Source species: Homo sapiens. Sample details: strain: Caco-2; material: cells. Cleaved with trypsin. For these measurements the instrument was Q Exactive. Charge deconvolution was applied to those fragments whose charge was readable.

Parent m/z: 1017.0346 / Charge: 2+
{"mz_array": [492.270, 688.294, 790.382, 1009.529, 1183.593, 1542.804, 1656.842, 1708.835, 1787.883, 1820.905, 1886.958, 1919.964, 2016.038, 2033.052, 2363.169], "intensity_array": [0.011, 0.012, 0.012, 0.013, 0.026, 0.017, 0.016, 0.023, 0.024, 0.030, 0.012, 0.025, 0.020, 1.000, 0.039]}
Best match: IVIQSSGGLSKDDIENMVK (prob. 90%)
Modifications: none | Calculated monoisotopic mass: 2032.0511 Da | Precursor error: +1.8 ppm | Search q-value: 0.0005 | Protein match: Stress-70 protein, mitochondrial (HSPA9, P38646) | Residues: 545-563 | Taxon: Homo sapiens | Peptide ends: one end was not made by the enzyme | Order not shown by the fragments: I3-Q4, S5-E15
Peak identities:
790.382,y(15)^2
1820.905,y(17)
1919.964,y(18)
1542.804,b(15)
1656.842,b(16)
1787.883,b(17)
1886.958,b(18)
2033.052,parent